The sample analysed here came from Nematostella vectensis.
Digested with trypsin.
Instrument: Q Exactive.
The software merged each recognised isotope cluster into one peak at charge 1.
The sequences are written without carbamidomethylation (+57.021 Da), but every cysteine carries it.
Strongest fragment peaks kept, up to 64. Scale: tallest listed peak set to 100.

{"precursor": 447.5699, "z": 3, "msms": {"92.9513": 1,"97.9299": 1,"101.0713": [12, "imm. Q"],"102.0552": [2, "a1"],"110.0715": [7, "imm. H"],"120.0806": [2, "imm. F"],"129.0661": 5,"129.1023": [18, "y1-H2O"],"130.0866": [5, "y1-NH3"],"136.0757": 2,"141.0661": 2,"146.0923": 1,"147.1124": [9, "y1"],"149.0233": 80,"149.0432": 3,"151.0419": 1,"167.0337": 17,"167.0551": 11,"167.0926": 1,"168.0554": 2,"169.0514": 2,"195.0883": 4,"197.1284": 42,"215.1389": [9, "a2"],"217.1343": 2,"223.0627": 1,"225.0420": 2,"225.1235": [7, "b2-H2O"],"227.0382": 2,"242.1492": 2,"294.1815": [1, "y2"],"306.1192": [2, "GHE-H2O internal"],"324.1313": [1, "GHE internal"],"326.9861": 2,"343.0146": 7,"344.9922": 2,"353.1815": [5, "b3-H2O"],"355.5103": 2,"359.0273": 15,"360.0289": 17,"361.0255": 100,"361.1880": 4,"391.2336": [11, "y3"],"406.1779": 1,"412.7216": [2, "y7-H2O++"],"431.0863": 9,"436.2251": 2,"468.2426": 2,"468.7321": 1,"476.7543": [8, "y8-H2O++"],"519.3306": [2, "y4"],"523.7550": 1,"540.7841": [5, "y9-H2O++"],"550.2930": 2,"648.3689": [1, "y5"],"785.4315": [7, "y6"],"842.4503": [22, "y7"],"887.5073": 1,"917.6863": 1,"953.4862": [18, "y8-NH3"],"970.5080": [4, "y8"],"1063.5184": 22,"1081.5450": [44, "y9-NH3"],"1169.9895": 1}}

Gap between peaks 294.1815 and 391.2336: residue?
Here the gap is 97.0521, a match for proline (P) with its residue mass of 97.0528.

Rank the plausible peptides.
ELQQGHEKPFK
Estimated confidence: confident, 99%
Not ruled out: none

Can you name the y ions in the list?
y1, y2, y3, y4, y5, y6, y7 and y8.

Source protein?
alanine transaminase (NEMVEDRAFT_v1g236165, A7T0S1), residues 50 to 60.

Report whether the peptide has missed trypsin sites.
It has none.